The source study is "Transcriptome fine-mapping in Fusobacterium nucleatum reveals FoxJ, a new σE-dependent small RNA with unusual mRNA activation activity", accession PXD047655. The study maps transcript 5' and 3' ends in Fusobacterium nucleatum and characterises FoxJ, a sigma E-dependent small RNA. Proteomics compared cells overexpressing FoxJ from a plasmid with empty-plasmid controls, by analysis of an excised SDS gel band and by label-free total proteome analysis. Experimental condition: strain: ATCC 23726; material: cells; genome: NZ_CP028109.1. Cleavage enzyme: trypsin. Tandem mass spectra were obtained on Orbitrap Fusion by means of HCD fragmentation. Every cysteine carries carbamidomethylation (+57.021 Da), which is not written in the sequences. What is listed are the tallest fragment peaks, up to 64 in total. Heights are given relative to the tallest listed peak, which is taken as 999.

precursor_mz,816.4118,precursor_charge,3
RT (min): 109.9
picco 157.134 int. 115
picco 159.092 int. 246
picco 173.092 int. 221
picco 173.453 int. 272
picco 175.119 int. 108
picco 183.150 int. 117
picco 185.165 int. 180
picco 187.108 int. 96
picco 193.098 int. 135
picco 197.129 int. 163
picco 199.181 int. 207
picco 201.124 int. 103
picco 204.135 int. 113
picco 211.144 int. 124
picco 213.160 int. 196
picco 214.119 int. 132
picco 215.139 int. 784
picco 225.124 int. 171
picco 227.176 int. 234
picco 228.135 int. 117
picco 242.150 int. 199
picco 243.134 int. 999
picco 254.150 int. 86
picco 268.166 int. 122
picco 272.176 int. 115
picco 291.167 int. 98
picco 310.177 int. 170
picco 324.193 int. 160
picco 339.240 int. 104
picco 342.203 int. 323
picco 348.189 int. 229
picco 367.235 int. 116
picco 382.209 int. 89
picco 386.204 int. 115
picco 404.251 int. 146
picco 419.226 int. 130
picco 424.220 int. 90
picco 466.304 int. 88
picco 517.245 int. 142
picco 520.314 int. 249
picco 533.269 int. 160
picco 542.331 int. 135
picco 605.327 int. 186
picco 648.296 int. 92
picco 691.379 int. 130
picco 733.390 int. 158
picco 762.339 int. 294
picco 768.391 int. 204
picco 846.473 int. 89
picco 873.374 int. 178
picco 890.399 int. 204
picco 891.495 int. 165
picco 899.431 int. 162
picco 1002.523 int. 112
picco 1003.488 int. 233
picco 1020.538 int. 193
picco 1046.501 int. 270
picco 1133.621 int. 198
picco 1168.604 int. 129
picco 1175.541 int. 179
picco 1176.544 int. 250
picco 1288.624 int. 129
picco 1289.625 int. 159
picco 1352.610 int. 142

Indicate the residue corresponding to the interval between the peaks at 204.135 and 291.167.
Delta = 87.032; match: serine (S) (residue mass 87.032).

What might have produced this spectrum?
ATVNMIGPLVVGYEIQNDNAGSGK - secure, 99%

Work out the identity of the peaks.
y2 at 204.135, y3 at 291.167, y4 at 348.189, y5 at 419.226, y6 at 533.269, y7 at 648.296, y8 at 762.339, y9 at 890.399, y10 at 1003.488, y13 at 1352.610, b2 at 173.092, b4 at 386.204, b5 at 517.245, y2-NH3 at 187.108, y9-NH3 at 873.374, b3-H2O at 254.150, int IGP at 268.166, int GPLV at 367.235, int PLVVG at 466.304

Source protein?
Autotransporter beta-domain protein (HMPREF0397_1283, D5RDJ8), residues 402 to 425.

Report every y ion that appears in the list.
y2, y3, y4, y5, y6, y7, y8, y9, y10 and y13.